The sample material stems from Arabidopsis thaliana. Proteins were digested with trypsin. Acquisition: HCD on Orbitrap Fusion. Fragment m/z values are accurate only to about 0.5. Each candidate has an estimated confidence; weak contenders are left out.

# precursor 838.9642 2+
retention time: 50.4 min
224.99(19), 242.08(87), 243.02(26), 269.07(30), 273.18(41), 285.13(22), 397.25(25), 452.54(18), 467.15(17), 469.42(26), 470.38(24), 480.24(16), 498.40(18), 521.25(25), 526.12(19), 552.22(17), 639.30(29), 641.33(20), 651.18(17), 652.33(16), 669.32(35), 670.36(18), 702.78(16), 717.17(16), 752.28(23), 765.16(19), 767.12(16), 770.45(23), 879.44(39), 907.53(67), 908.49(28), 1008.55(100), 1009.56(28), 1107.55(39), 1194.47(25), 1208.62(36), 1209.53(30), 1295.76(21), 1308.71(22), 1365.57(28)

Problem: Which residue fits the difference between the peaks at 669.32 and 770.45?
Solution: The distance between the peaks is 101.13, which fits the residue mass of threonine (T), 101.05.

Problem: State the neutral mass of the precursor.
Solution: Result 1675.914 Da; calc: (m/z − 1.00728) × 2.

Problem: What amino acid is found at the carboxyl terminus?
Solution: It is histidine (H).

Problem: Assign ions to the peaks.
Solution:
269.07: y(2)
907.53: y(8)
1008.55: y(9)
1107.55: y(10)
1208.62: y(11)
702.78: y(13)^2+
767.12: y(14)^2+
273.18: b(3)
469.42: b(5)
669.32: b(7)
770.45: b(8)
1295.76: b(13)
641.33: a(7)
552.22: y(5) or b(6)-H2O
670.36: b(7) 13C
908.49: y(8) 13C
1009.56: y(9) 13C
1209.53: y(11) 13C

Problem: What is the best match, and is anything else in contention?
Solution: SGKPVTVTPEEGILIH
Confidence: 0.99
Alternatives: n/a

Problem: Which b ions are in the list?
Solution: b3, b5, b7, b8 and b13.

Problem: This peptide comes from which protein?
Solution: Histone deacetylase HDT1 (HDT1, Q9FVE6), residues 10 to 25 (not unique: other genes encoding it, 1).

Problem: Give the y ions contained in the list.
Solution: y2, y8, y9, y10, y11, y13 and y14.